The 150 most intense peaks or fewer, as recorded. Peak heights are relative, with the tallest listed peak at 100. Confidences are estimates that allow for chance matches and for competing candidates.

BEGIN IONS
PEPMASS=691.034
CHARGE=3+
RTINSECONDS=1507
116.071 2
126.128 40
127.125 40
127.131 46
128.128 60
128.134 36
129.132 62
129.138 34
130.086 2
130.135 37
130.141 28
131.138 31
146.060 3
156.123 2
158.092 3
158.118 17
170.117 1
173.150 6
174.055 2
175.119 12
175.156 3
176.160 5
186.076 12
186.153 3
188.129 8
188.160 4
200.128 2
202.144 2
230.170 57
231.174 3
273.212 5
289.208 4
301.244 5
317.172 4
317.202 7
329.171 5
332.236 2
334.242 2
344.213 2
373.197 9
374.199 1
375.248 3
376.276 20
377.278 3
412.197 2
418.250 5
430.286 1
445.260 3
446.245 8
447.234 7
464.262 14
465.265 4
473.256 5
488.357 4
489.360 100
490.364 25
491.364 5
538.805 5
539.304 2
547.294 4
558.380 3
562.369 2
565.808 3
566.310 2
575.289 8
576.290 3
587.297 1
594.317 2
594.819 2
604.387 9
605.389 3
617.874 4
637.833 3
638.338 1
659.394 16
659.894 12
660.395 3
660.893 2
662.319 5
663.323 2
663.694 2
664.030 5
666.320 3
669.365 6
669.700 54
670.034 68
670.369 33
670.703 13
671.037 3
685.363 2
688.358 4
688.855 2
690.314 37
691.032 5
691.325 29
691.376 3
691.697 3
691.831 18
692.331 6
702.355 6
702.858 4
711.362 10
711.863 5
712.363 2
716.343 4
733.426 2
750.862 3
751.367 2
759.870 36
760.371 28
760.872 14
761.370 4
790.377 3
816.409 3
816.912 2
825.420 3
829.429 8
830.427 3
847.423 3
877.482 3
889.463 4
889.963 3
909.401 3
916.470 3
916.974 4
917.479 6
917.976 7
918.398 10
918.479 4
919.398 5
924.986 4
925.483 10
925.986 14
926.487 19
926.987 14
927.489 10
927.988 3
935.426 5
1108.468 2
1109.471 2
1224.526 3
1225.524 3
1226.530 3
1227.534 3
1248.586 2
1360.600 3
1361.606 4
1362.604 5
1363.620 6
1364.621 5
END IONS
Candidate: [+229.1629]-SEEDM[+15.9949]K[+229.1629]GSEDLK[+229.1629] - 0.99
Molecular formula: C78[13C]12H150N17[15N]3O32S
Bond coverage: 9 of 11
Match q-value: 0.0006
From protein: Myoglobin (Mb, P04247)
Measured neutral mass: 2070.080 Da
Order not fixed by the main ion series: D4-M5, G7-S8
Identified fragments: reporter ion at 126.13; reporter ion at 127.13; reporter ion at 127.13; reporter ion at 128.13; reporter ion at 128.13; reporter ion at 129.13; reporter ion at 129.14; reporter ion at 130.14; reporter ion at 130.14; reporter ion at 131.14; whole tag at 230.17; whole tag 13C at 231.17; a(1) at 289.21; b(1) at 317.20; y(1) at 376.28; y(1) 13C at 377.28; a(2) at 418.25; b(2) at 446.25; y(2) at 489.36; y(2) 13C at 490.36; y(2) 13C2 at 491.36; a(3) at 547.29; b(3) at 575.29; b(3) 13C at 576.29; y(3) at 604.39; y(3) 13C at 605.39; y(7)++ at 617.87; precursor-CH4SO+++ at 669.70; precursor-CH4SO+++ 13C at 670.03; precursor-CH4SO+++ 13C2 at 670.37; precursor-CH4SO+++ 13C3 at 670.70; precursor-NH3+++ at 685.36; precursor+++ at 691.03; y(4) at 733.43; y(6) at 877.48

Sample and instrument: Source species: Mus musculus. Experimental condition: strain: C57BL/6 background; material: tibialis anterior muscle; health: mixed: healthy and Duchenne muscular dystrophy models; multiplexed genotypes: wild type, mdx, mdx52 (3 mice each); fraction: IEF fraction 22. The enzyme used for digestion was trypsin. Note that the data were acquired on Q Exactive with HCD fragmentation.